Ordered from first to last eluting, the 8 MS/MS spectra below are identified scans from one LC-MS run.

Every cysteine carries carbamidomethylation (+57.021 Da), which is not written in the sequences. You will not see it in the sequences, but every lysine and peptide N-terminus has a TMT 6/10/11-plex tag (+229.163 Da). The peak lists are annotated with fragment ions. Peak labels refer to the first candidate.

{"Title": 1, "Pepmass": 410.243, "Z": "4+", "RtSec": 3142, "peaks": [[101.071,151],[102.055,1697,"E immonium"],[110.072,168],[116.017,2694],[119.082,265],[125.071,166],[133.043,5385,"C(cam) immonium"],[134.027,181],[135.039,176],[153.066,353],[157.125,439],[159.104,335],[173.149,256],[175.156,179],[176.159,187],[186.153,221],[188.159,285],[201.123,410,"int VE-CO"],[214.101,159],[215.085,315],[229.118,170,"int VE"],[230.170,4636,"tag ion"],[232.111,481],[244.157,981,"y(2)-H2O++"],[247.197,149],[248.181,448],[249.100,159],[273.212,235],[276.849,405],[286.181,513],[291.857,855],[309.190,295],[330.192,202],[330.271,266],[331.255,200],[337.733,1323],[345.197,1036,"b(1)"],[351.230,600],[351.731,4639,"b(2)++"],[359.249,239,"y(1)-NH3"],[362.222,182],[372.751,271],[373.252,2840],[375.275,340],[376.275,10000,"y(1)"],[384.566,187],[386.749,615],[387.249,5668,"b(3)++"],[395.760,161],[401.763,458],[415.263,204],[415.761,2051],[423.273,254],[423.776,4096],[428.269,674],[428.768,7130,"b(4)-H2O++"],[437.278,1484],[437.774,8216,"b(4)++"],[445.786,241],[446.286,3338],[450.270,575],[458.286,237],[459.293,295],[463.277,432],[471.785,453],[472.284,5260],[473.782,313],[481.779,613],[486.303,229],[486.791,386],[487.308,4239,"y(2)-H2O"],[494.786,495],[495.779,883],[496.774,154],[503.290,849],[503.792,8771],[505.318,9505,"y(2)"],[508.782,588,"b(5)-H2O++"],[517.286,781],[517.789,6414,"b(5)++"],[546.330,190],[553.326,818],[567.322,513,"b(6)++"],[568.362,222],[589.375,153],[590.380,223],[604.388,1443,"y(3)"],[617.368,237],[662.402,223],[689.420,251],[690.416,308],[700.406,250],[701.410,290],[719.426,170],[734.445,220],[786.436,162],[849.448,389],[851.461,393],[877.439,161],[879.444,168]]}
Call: DKATCVEK, probability 99%

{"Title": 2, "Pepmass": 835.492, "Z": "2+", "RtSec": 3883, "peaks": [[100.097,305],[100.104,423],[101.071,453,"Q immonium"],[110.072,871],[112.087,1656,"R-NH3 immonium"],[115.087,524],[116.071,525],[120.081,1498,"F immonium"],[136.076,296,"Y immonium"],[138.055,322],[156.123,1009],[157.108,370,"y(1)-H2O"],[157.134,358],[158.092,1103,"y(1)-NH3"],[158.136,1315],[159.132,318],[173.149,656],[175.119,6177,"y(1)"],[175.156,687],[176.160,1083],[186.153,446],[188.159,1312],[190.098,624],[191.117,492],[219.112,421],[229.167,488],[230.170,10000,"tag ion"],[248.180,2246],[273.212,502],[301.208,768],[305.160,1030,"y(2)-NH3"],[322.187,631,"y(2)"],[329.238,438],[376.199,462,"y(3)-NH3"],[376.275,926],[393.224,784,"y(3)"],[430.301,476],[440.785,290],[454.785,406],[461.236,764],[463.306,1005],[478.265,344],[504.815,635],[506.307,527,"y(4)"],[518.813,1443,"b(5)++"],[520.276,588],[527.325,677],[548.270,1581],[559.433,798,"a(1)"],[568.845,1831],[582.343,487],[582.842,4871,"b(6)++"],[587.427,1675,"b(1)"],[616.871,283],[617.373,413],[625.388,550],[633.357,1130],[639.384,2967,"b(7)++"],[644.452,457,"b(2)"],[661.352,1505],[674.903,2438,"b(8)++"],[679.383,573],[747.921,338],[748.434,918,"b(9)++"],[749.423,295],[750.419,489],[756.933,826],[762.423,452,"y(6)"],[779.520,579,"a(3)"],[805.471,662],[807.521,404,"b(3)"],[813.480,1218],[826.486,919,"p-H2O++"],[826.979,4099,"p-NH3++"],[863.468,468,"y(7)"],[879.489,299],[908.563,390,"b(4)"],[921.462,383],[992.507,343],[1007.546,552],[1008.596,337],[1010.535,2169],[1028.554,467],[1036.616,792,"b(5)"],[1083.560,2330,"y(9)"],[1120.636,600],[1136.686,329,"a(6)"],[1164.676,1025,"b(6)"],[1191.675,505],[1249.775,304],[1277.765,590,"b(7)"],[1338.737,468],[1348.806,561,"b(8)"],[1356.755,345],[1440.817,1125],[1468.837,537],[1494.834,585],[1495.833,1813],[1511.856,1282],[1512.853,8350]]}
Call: KGYTQQLAFR, probability 99%

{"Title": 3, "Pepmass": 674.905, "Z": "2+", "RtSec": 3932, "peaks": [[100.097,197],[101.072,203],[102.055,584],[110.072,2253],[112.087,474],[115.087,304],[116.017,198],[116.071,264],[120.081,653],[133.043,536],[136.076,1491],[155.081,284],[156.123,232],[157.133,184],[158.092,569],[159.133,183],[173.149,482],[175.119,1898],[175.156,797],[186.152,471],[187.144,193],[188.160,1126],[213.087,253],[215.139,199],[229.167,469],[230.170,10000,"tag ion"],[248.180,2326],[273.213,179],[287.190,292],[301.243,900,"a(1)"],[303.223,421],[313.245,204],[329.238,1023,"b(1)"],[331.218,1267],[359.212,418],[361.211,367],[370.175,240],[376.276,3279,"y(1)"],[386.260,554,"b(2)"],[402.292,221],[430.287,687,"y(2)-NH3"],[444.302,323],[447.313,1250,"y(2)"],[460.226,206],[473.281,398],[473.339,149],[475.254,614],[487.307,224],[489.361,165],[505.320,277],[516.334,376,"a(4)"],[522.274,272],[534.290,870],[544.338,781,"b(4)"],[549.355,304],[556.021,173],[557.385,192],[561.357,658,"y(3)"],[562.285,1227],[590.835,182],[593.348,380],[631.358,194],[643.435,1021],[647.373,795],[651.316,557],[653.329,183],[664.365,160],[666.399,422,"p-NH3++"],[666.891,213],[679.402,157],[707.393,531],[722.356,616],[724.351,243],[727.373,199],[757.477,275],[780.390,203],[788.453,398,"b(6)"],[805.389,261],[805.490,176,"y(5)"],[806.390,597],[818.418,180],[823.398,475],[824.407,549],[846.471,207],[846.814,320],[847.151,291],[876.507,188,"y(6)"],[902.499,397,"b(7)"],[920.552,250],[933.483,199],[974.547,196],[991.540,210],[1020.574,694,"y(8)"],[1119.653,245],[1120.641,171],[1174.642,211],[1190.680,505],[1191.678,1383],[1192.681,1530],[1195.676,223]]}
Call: VGSAMINAK, probability 99%

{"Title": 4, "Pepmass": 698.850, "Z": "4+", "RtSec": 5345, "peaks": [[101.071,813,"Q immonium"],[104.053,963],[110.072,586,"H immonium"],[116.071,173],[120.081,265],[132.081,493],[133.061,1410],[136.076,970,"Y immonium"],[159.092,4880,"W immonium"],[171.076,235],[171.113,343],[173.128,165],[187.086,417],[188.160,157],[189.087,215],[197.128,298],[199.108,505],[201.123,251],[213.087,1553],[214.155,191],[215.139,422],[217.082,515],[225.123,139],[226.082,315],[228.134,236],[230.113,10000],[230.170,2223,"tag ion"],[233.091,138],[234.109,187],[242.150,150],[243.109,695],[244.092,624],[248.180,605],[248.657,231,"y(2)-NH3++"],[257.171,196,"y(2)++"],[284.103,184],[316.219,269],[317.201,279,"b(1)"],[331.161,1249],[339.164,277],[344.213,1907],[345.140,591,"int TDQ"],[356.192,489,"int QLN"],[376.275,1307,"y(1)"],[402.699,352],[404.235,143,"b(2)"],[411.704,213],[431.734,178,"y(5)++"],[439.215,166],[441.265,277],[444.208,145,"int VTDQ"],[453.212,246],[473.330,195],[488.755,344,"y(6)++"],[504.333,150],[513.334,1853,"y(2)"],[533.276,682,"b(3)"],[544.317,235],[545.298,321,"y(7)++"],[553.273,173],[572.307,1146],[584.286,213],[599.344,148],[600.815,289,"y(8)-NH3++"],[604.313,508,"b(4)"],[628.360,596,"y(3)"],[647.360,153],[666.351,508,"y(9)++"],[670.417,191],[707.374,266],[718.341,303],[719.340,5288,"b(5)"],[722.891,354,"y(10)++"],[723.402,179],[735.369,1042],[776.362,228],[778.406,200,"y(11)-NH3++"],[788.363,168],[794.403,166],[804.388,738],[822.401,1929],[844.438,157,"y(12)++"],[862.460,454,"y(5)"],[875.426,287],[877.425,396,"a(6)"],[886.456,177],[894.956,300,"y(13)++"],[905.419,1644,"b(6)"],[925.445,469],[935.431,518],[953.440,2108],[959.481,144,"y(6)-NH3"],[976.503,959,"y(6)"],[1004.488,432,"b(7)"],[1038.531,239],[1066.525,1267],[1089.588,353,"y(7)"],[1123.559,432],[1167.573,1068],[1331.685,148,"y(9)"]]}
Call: SSEADWVTDQLNQINYADHK, probability 99%

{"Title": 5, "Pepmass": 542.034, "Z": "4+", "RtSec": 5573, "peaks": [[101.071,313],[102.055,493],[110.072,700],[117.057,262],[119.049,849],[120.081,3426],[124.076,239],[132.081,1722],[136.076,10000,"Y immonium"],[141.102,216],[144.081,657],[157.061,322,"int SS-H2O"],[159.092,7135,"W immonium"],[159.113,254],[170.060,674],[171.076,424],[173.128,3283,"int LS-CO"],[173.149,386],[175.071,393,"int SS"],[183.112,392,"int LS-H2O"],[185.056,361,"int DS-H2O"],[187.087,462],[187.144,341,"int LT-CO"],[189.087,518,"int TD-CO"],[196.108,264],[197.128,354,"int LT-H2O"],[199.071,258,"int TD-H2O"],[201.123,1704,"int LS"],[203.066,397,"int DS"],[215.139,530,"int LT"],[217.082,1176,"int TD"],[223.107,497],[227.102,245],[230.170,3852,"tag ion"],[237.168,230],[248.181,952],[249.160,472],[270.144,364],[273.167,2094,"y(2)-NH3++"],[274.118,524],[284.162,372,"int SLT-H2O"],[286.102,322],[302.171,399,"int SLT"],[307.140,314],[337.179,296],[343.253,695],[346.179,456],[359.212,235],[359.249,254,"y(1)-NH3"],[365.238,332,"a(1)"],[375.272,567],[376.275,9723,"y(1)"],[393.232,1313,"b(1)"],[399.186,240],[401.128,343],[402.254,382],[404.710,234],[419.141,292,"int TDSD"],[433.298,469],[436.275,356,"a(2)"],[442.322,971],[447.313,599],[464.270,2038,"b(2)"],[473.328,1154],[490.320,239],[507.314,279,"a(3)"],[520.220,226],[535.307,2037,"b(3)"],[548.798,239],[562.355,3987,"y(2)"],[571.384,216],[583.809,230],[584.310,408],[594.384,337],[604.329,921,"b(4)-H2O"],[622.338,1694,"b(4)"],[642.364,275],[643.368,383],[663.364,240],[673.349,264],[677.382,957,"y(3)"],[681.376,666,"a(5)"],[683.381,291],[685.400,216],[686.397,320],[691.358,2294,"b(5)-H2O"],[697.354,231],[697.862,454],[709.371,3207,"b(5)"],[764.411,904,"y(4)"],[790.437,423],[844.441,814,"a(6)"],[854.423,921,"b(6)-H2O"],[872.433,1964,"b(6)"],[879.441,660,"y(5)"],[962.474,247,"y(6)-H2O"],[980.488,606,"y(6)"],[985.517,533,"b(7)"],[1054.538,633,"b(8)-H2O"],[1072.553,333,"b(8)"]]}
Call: YAASSYLSLTDSDWK, probability 99%

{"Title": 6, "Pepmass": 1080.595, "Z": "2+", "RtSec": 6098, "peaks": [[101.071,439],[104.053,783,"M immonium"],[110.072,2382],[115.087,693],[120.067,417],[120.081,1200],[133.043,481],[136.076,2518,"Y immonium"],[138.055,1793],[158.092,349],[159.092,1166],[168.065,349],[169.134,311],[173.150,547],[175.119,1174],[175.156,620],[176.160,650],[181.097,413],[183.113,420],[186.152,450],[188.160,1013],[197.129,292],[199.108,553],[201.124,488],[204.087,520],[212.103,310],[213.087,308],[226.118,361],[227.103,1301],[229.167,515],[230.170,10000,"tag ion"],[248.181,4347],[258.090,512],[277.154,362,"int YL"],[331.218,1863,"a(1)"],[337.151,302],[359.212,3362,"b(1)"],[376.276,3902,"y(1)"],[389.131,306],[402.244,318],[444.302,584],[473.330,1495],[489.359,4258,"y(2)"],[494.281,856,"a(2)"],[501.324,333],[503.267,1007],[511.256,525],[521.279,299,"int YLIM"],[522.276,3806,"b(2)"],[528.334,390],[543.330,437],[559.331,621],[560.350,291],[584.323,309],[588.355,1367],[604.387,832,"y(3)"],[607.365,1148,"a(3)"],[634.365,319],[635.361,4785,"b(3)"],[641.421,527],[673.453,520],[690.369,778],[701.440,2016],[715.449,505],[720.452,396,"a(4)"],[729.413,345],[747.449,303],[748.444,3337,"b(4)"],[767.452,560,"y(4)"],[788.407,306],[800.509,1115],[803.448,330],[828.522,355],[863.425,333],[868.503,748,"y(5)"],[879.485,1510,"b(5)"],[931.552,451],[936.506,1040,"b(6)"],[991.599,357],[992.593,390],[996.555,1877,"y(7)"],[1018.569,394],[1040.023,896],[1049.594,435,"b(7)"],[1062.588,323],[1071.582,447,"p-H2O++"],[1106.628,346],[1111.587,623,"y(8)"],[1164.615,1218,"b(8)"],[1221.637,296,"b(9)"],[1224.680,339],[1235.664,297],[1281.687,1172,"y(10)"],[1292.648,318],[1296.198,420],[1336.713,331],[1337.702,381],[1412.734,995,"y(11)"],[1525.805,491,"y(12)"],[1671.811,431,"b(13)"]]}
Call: EYLIMGLDGATYDLK, probability 90%

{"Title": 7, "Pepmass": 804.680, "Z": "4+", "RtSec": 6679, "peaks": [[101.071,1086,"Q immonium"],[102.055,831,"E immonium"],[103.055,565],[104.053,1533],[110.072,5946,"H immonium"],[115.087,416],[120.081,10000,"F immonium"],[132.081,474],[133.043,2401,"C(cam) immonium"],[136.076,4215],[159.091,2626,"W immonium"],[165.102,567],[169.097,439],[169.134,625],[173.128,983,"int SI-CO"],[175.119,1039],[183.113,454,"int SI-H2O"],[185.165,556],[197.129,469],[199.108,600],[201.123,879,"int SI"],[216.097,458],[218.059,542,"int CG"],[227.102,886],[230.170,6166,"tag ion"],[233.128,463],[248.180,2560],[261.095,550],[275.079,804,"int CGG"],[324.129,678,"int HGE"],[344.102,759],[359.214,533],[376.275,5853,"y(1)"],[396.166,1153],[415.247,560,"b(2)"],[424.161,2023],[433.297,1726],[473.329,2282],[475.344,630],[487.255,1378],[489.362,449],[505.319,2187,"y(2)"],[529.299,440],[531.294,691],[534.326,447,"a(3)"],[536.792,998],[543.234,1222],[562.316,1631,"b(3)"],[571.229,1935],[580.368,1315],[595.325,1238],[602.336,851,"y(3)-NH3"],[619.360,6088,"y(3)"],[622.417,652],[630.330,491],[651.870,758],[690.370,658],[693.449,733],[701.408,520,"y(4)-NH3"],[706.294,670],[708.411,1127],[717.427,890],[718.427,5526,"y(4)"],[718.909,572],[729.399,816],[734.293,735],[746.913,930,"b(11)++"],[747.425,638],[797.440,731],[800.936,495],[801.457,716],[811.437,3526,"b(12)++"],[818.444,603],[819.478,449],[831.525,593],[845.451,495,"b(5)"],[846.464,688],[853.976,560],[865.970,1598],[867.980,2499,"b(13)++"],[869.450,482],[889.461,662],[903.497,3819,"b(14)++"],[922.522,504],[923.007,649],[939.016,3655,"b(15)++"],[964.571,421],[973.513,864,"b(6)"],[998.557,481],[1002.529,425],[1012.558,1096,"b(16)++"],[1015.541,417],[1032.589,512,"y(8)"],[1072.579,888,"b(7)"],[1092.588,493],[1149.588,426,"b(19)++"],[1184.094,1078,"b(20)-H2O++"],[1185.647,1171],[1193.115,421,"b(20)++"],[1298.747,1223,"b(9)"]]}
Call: GQFPWQVLLHGEIAAFCGGSIVNEK, probability 99%

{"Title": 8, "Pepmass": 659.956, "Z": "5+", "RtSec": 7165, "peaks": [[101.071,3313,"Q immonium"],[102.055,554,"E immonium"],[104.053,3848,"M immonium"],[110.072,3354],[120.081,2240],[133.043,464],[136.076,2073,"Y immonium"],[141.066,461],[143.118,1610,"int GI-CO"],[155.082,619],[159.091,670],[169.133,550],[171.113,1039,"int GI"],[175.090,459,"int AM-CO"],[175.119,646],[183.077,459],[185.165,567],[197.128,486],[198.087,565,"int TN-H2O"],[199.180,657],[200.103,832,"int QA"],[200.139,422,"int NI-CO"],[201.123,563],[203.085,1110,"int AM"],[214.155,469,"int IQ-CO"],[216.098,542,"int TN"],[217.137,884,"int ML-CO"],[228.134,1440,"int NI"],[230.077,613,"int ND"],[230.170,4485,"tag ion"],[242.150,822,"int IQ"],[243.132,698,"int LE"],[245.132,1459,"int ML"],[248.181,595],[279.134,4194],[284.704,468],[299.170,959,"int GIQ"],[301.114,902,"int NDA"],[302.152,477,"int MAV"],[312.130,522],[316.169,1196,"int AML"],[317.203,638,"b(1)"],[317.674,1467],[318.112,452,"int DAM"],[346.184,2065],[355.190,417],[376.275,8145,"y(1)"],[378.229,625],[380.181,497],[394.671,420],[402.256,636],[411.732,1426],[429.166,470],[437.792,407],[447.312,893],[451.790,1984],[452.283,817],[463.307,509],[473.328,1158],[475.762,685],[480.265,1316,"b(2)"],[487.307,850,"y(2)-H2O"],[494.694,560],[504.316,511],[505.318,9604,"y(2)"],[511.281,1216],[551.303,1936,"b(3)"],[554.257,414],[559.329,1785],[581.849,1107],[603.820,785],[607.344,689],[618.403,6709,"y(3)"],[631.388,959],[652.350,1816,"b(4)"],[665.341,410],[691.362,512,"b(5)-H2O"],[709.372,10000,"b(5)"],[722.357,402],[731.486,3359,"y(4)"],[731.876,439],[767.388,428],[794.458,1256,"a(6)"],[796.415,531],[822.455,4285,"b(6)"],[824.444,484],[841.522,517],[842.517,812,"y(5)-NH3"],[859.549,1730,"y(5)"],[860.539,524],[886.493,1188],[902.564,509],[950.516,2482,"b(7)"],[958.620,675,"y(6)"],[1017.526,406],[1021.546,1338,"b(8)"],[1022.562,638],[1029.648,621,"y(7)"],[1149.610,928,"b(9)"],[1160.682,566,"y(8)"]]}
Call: SYATGIQAQGGTNINDAMLMAVQLLEK, probability 99%

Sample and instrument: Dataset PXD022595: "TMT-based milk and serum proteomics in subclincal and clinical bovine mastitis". Taxon: Bos taurus. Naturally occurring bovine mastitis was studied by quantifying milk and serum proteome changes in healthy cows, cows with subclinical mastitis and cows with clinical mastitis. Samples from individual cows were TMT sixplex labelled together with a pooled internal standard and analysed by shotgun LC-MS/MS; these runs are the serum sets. Sample details: material: serum. The protein sample was treated with trypsin for digestion. MS instrument: Q Exactive.